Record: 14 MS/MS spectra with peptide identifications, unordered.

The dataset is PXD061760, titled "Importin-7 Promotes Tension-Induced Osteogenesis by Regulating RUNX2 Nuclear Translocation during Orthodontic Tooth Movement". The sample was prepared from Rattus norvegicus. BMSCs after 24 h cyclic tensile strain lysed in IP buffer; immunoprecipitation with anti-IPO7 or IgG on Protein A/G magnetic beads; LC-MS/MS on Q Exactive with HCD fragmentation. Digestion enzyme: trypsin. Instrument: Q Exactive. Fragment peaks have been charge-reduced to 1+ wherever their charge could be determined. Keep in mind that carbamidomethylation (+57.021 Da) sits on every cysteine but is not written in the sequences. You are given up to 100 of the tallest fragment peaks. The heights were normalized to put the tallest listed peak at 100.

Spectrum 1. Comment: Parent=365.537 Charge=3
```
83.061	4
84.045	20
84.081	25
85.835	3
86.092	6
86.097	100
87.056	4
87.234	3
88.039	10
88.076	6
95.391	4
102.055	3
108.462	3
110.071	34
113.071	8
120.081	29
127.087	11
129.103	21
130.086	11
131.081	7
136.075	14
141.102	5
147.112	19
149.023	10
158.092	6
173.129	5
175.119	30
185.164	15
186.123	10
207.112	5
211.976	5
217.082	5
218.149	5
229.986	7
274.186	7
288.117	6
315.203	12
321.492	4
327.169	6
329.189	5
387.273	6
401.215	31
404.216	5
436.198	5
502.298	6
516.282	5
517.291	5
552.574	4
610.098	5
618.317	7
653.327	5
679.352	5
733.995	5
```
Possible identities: {"TGGILHSNPAK": 0.98}
Formula: C47H79N15O15
Protein's organism: Rattus norvegicus
Residues whose order the peaks leave open: T1-L5, S7-N8
Assigned peaks: 84.081 is immonium K-NH3, 86.097 is immonium L/I, 87.056 is immonium N, 110.071 is immonium H, 129.103 is y1-H2O, 130.086 is y1-NH3, 131.081 is a2, 147.112 is y1, 218.149 is y2, 315.203 is y3, 327.169 is y6++, 516.282 is y5, 653.327 is y6

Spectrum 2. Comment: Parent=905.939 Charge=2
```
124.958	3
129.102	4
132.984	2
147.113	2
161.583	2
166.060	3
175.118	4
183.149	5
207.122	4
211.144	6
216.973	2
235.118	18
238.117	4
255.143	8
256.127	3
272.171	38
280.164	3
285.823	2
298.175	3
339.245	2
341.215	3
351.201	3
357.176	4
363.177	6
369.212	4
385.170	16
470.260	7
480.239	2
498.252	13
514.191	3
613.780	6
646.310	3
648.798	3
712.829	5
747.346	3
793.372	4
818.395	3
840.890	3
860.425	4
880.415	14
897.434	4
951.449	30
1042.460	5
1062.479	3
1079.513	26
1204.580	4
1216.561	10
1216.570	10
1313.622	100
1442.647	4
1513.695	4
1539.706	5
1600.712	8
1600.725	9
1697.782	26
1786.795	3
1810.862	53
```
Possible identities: {"LPSAEPHQASFSSAEPR": 0.99}
Formula: C78H119N23O27
Residues whose order the peaks leave open: S12-E15
Assigned peaks: 175.118 is y1, 183.149 is a2, 207.122 is internal PH-CO, 211.144 is b2, 235.118 is internal PH, 238.117 is internal PSA-H2O, 255.143 is y2-NH3, 256.127 is internal PSA, 272.171 is y2, 280.164 is b3-H2O, 298.175 is b3, 341.215 is a4, 351.201 is b4-H2O, 363.177 is internal PHQ, 369.212 is b4, 385.170 is internal PSAE, 470.260 is a5, 480.239 is b5-H2O, 498.252 is b5, 646.310 is y6, 648.798 is y12-NH3++, 712.829 is y13-H2O++, 793.372 is y7, 840.890 is y16-NH3++, 860.425 is b8, 880.415 is y8, 897.434 is precursor-NH3++, 951.449 is y9, 1062.479 is y10-NH3, 1079.513 is y10, 1216.570 is y11, 1313.622 is y12, 1442.647 is y13, 1513.695 is y14, 1539.706 is b15, 1600.725 is y15, 1697.782 is y16, 1810.862 is precursor

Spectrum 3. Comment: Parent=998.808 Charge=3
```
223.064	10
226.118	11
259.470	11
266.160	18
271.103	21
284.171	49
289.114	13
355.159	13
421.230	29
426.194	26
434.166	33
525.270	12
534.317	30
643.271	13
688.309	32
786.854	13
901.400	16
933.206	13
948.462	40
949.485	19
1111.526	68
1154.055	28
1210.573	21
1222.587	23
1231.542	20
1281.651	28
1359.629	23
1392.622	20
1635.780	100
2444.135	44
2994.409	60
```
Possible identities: {"NSSYVHGGVDASGKPQEAVYGQNDIHHK": 0.90}
Formula: C128H192N40O44
Protein's organism: Rattus norvegicus
Residues whose order the peaks leave open: N1-S3, Y4-V5, G7-G13, P15-V19, G21-D24, H27-K28
Assigned peaks: 226.118 is internal PQ, 266.160 is y2-H2O, 271.103 is b3-H2O, 284.171 is y2, 289.114 is b3, 355.159 is internal PQE, 421.230 is y3, 426.194 is internal PQEA, 434.166 is b4-H2O, 525.270 is internal PQEAV, 534.317 is y4, 688.309 is b6, 948.462 is y8, 1111.526 is y9, 1154.055 is y22++, 1222.587 is y23++, 1231.542 is b13, 1359.629 is b14, 1635.780 is y14, 2444.135 is y23, 2994.409 is precursor

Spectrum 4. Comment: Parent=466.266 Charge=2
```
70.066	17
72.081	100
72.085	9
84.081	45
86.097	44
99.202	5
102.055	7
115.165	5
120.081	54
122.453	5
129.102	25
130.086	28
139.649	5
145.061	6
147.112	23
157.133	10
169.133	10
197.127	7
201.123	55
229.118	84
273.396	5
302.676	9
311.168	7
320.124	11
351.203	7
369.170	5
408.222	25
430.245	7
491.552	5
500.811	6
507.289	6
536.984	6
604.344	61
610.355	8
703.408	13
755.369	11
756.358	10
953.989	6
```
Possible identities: {"VEVPVGGFK": 0.99}
Formula: C44H70N10O12
Residues whose order the peaks leave open: V1-E2, G7-F8
Assigned peaks: 70.066 is immonium P, 72.081 is immonium V, 84.081 is immonium K-NH3, 102.055 is immonium E, 120.081 is immonium F, 129.102 is y1-H2O, 130.086 is y1-NH3, 147.112 is y1, 169.133 is internal VP-CO, 197.127 is internal VP, 201.123 is a2, 229.118 is b2, 302.676 is y6++, 311.168 is internal PVGG, 351.203 is y3, 408.222 is y4, 507.289 is y5, 604.344 is y6, 703.408 is y7

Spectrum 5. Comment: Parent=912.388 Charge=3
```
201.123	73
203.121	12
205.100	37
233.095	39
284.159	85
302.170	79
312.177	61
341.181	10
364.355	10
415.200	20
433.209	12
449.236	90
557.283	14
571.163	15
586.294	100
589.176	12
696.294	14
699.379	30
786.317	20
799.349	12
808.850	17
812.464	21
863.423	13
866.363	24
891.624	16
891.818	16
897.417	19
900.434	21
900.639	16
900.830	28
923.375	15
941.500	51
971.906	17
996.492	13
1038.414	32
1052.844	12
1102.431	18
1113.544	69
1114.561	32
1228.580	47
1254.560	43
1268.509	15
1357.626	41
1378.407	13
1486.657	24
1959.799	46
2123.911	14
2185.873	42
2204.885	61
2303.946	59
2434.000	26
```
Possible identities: {"SLTMVEDNDDEEEDGDELLHHHR": 0.99}
Formula: C110H167N33O47S
Residues whose order the peaks leave open: S1-L2, E6-D7, D9-E11, G15-D16, H22-R23
Assigned peaks: 201.123 is b2, 205.100 is internal TM-CO, 233.095 is internal TM, 284.159 is b3-H2O, 302.170 is b3, 312.177 is y2, 415.200 is b4-H2O, 433.209 is b4, 449.236 is y3, 557.283 is y9++, 586.294 is y4, 699.379 is y5, 799.349 is y13-H2O++, 812.464 is y6, 923.375 is y15++, 941.500 is y7, 971.906 is y16-NH3++, 1102.431 is y18++, 1113.544 is y9, 1228.580 is y10, 1357.626 is y11, 1486.657 is y12, 1959.799 is y16, 2185.873 is y18-H2O, 2434.000 is y20

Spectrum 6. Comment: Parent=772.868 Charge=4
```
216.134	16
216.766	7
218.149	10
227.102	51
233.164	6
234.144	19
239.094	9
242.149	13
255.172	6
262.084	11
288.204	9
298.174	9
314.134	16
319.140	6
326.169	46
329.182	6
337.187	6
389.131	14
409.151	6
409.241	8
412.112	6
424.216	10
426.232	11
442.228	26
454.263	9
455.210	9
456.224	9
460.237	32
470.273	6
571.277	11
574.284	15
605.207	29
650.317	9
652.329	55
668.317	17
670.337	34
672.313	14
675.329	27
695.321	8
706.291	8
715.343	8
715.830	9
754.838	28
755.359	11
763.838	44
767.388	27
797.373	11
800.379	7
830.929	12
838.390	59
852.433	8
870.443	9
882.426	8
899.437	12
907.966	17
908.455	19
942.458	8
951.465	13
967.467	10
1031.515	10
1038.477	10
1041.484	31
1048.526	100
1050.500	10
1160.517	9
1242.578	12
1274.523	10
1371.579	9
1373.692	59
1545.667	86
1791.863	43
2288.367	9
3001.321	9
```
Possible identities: {"ESKPEVPMCTDPESKPEVPLYTNPESK": 0.99}
Formula: C133H210N32O48S2
Residues whose order the peaks leave open: E1-P4, M8-D11, E13-K15, P16-V18, P24-E25, S26-K27
Assigned peaks: 216.134 is y2-H2O, 227.102 is internal PE, 234.144 is y2, 262.084 is internal CT, 314.134 is internal TDP, 326.169 is internal PEV, 389.131 is internal PMC, 424.216 is b4-H2O, 442.228 is b4, 454.263 is internal KPEV, 460.237 is y4, 571.277 is b5, 574.284 is y5, 605.207 is internal PMCTD, 652.329 is b6-H2O, 668.317 is internal PESKPE, 670.337 is b6, 675.329 is y6, 767.388 is b7, 838.390 is y7, 899.437 is y16-NH3++, 907.966 is y16++, 951.465 is y8, 1031.515 is y9-NH3, 1048.526 is y9, 1274.523 is b11, 1371.579 is b12, 1373.692 is y12

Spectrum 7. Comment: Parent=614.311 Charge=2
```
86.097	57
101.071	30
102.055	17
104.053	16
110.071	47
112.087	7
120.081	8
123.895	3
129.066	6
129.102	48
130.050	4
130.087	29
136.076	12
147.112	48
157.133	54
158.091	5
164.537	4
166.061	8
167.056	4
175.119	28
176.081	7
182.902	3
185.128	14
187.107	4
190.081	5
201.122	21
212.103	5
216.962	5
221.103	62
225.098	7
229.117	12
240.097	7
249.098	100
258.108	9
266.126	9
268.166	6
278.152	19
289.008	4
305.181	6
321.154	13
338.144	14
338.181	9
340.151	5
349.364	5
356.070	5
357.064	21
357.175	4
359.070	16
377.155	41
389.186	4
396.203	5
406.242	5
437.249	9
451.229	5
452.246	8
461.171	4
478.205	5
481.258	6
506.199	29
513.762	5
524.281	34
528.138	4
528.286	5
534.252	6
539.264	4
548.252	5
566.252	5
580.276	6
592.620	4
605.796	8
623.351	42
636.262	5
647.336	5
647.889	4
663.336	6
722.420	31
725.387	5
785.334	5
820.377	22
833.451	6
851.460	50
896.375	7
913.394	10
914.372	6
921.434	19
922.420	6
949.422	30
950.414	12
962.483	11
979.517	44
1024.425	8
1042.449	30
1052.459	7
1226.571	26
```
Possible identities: {"(pyro)-QHQEVVSVYR": 0.99}
Formula: C54H82N16O17
Protein's organism: Rattus norvegicus
Residues whose order the peaks leave open: Q1-H2
Assigned peaks: 101.071 is immonium Q, 102.055 is immonium E, 110.071 is immonium H, 112.087 is immonium R-NH3, 136.076 is immonium Y, 158.091 is y1-NH3, 175.119 is y1, 187.107 is internal VS, 201.122 is internal EV-CO, 221.103 is a2, 229.117 is internal EV, 240.097 is internal QE-H2O, 249.098 is b2, 258.108 is internal QE, 266.126 is internal HQ, 321.154 is y2-NH3, 338.181 is y2, 357.175 is internal QEV, 377.155 is b3, 437.249 is y3, 478.205 is a4, 481.258 is y8-H2O++, 506.199 is b4, 524.281 is y4, 605.796 is precursor-NH3++, 623.351 is y5, 722.420 is y6, 833.451 is y7-H2O, 851.460 is y7, 962.483 is y8-NH3, 979.517 is y8

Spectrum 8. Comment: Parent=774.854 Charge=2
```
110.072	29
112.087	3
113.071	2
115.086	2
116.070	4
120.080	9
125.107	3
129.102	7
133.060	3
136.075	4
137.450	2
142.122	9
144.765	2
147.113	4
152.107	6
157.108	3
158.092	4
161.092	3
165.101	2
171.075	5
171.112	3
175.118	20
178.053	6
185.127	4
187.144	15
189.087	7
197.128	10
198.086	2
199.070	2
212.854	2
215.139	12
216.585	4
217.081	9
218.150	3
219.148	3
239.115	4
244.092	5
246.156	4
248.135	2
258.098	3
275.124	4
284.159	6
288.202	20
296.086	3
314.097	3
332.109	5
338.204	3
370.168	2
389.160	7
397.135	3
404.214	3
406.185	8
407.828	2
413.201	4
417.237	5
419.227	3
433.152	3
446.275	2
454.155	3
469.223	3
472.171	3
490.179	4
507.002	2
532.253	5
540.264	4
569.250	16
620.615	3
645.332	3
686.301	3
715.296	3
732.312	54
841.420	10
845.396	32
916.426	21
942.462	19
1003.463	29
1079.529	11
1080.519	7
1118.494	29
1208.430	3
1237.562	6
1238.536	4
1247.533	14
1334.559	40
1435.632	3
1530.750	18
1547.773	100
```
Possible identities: {"LTSDDSVVYYCAR": 0.99}
Formula: C66H101N17O24S
Residues whose order the peaks leave open: L1-T2, D4-V8
Assigned peaks: 112.087 is immonium R-NH3, 136.075 is immonium Y, 157.108 is y1-H2O, 158.092 is y1-NH3, 175.118 is y1, 187.144 is a2, 197.128 is b2-H2O, 215.139 is b2, 246.156 is y2, 284.159 is b3-H2O, 389.160 is y3-NH3, 406.185 is y3, 569.250 is y4, 732.312 is y5, 1247.533 is y10, 1334.559 is y11

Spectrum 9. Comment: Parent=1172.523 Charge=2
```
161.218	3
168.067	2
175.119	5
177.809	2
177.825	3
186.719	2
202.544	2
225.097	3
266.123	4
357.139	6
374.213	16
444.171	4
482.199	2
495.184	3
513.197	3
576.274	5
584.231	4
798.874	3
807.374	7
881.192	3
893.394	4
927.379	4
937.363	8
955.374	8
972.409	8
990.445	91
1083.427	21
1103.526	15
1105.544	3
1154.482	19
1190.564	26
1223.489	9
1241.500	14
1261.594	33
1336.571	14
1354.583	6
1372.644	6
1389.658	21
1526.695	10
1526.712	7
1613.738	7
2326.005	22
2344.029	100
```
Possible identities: {"(pyro)-QASSSSAESHQASLPSTESDQAR": 0.99}
Formula: C92H146N30O42
Residues whose order the peaks leave open: Q1-S4, S6-E8, S16-E18, S19-D20, Q21-A22
Assigned peaks: 175.119 is y1, 225.097 is internal SH, 266.123 is internal HQ, 357.139 is b4, 374.213 is y3, 444.171 is b5, 482.199 is internal ESHQ, 513.197 is b6-H2O, 576.274 is y5, 584.231 is b7-H2O, 807.374 is y15++, 893.394 is y8, 927.379 is a10, 937.363 is b10-H2O, 955.374 is b10, 990.445 is y9, 1083.427 is b11, 1103.526 is y10, 1154.482 is b12, 1190.564 is y11, 1223.489 is b13-H2O, 1241.500 is b13, 1261.594 is y12, 1336.571 is b14-H2O, 1354.583 is b14, 1372.644 is y13-NH3, 1389.658 is y13, 1526.712 is y14, 1613.738 is y15, 2344.029 is precursor

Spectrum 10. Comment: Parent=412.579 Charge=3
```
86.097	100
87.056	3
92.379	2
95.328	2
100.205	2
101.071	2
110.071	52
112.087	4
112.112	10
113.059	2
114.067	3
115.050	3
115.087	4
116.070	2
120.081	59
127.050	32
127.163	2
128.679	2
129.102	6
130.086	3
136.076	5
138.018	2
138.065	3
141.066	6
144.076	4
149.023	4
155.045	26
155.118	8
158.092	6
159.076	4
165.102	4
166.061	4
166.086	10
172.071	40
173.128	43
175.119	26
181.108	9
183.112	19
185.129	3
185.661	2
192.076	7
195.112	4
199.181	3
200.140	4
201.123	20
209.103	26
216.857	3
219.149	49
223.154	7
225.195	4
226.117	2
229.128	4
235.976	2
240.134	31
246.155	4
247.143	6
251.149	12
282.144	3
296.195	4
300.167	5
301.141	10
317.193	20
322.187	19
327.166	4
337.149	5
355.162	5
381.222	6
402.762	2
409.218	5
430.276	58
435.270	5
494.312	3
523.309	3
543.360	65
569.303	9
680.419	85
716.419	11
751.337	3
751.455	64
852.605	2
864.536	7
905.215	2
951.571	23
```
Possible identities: {"GNISIAHLLAAR": 0.99}
Formula: C54H94N18O15
Protein's organism: Rattus norvegicus
Residues whose order the peaks leave open: G1-N2
Assigned peaks: 86.097 is immonium L/I, 87.056 is immonium N, 110.071 is immonium H, 112.087 is immonium R-NH3, 144.076 is a2, 155.045 is b2-NH3, 158.092 is y1-NH3, 172.071 is b2, 173.128 is internal IS-CO, 175.119 is y1, 181.108 is internal AH-CO, 183.112 is internal IS-H2O, 185.129 is internal IA, 201.123 is internal IS, 209.103 is internal AH, 223.154 is internal HL-CO, 229.128 is y2-NH3, 246.155 is y2, 251.149 is internal HL, 300.167 is y3-NH3, 317.193 is y3, 322.187 is internal IAH, 355.162 is b4-NH3, 409.218 is internal SIAH, 430.276 is y4, 435.270 is internal IAHL, 543.360 is y5, 680.419 is y6, 751.455 is y7, 864.536 is y8, 951.571 is y9

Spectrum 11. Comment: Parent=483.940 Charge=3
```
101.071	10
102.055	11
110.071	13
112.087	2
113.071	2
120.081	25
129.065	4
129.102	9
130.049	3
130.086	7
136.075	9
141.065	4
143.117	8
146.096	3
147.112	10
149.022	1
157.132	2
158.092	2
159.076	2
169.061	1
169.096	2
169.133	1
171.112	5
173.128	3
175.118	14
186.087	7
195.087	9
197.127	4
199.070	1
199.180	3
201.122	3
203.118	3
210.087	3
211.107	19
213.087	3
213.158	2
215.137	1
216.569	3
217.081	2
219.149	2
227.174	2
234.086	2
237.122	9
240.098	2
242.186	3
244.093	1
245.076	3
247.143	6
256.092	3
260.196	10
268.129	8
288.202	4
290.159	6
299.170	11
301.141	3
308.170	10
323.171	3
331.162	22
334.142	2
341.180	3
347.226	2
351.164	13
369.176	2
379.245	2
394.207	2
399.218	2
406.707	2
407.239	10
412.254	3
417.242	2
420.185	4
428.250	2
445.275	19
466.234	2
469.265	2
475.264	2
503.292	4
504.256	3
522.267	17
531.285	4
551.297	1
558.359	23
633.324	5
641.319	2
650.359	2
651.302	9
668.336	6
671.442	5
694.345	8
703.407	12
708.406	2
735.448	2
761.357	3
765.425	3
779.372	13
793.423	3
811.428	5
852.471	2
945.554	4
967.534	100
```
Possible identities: {"HGLVDEQILGQLK": 0.99}
Formula: C64H108N18O20
Protein's organism: Rattus norvegicus
Residues whose order the peaks leave open: H1-G2, G10-Q11
Assigned peaks: 101.071 is immonium Q, 102.055 is immonium E, 110.071 is immonium H, 129.102 is y1-H2O, 130.086 is y1-NH3, 147.112 is y1, 195.087 is b2, 242.186 is y2-H2O, 260.196 is y2, 290.159 is b3-H2O, 299.170 is internal LGQ, 308.170 is b3, 379.245 is a4, 407.239 is b4, 412.254 is internal QILG, 428.250 is y4-NH3, 445.275 is y4, 504.256 is b5-H2O, 522.267 is b5, 558.359 is y5, 651.302 is b6, 671.442 is y6, 761.357 is b7-H2O, 779.372 is b7

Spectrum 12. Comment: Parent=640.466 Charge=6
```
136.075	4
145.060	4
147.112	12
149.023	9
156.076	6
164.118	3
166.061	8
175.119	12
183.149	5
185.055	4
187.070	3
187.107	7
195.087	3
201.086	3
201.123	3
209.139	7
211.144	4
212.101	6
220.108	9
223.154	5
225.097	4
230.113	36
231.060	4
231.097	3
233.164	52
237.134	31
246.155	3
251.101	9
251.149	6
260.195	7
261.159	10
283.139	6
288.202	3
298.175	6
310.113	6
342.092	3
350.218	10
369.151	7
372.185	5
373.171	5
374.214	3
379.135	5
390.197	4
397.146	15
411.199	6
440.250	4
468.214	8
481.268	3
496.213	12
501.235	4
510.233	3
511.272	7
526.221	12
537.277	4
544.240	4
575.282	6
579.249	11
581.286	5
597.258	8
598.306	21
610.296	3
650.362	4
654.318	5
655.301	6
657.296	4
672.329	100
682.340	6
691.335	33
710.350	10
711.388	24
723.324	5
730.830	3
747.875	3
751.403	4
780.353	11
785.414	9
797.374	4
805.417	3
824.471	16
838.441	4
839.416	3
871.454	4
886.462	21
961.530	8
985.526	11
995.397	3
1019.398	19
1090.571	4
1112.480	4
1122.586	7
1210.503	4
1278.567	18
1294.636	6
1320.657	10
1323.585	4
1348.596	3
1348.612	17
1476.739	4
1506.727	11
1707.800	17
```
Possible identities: {"VHLEESNLSHSDPNIEDDVGGSGETEEHLISHQAR": 0.99}
Formula: C158H245N49O63
Protein's organism: Rattus norvegicus
Residues whose order the peaks leave open: V1-H2, E4-D12, P13-N14, I15-V19, G23-E24, T25-E26
Assigned peaks: 175.119 is y1, 209.139 is a2, 237.134 is b2, 246.155 is y2, 350.218 is b3, 374.214 is y3, 481.268 is y8++, 511.272 is y4, 537.277 is y9-NH3++, 598.306 is y5, 711.388 is y6, 780.353 is b14++, 797.374 is y14++, 824.471 is y7, 961.530 is y8, 1090.571 is y9, 1320.657 is y11, 1348.612 is b12, 1506.727 is y13, 1707.800 is y16

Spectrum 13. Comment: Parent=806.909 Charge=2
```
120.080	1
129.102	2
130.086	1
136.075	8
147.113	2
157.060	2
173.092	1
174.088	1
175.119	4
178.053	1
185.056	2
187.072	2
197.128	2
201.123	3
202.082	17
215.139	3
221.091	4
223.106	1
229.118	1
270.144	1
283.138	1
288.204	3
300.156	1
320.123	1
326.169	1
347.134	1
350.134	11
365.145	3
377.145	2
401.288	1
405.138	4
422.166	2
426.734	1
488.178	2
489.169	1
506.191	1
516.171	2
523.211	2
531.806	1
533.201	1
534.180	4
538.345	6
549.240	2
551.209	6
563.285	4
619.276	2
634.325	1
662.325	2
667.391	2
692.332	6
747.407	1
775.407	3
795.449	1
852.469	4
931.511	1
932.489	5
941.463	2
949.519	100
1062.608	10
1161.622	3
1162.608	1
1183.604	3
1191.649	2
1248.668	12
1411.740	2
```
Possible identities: {"SNYGEIPGQEHLLR": 0.99}
Formula: C70H109N21O23
Protein's organism: Rattus norvegicus
Residues whose order the peaks leave open: S1-N2
Assigned peaks: 136.075 is immonium Y, 174.088 is a2, 175.119 is y1, 185.056 is b2-NH3, 187.072 is internal GE, 202.082 is b2, 221.091 is internal YG, 283.138 is internal PGQ, 288.204 is y2, 300.156 is internal GEI, 347.134 is b3-H2O, 350.134 is internal YGE, 365.145 is b3, 401.288 is y3, 405.138 is b4-NH3, 422.166 is b4, 426.734 is y7++, 523.211 is a5, 531.806 is y9++, 533.201 is b5-H2O, 534.180 is b5-NH3, 538.345 is y4, 549.240 is internal PGQEH, 551.209 is b5, 662.325 is internal PGQEHL, 667.391 is y5, 795.449 is y6, 852.469 is y7, 931.511 is y8-H2O, 932.489 is y8-NH3, 949.519 is y8, 1062.608 is y9, 1191.649 is y10, 1248.668 is y11, 1411.740 is y12

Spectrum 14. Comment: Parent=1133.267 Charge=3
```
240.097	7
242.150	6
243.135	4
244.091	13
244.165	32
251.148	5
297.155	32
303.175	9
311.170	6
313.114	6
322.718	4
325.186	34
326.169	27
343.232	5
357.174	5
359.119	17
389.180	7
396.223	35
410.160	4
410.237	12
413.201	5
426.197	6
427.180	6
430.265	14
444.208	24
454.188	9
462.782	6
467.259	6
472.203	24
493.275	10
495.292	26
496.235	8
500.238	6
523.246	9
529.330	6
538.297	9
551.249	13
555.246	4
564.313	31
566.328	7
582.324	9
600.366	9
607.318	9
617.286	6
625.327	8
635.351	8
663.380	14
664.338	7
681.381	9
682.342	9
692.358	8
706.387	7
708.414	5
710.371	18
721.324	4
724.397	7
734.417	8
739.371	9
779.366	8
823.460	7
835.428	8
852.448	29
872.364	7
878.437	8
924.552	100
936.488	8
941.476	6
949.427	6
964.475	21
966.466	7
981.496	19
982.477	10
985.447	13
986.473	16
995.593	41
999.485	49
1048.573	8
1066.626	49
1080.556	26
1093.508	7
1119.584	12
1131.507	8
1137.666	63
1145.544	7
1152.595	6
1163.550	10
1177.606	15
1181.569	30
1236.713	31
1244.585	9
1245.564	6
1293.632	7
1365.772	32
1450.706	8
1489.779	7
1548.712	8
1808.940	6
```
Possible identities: {"GGEDLPLDSTPVPAQLSQNLEVAAAPQVAVSVPK": 0.99}
Formula: C149H245N39O51
Residues whose order the peaks leave open: G1-E3, P6-L7, D8-T10, P11-V12, P13-L20, P26-V28, P33-K34
Assigned peaks: 242.150 is internal VAA, 244.091 is b3, 244.165 is y2, 297.155 is internal PAQ, 311.170 is internal AAAP, 325.186 is internal PQV, 326.169 is internal DLP, 343.232 is y3, 357.174 is internal NLE, 359.119 is b4, 396.223 is internal VPAQ, 410.237 is internal PAQL, 413.201 is internal PLDS, 430.265 is y4, 444.208 is a5, 454.188 is b5-H2O, 462.782 is y9++, 472.203 is b5, 493.275 is internal PVPAQ, 495.292 is internal PQVAV, 529.330 is y5, 551.249 is b6-H2O, 582.324 is internal PQVAVS, 600.366 is y6, 625.327 is internal PAQLSQ, 664.338 is b7-H2O, 682.342 is b7, 779.366 is b8-H2O, 924.552 is y9, 985.447 is b10, 995.593 is y10, 1066.626 is y11, 1137.666 is y12, 1163.550 is b12-H2O, 1181.569 is b12, 1236.713 is y13, 1365.772 is y14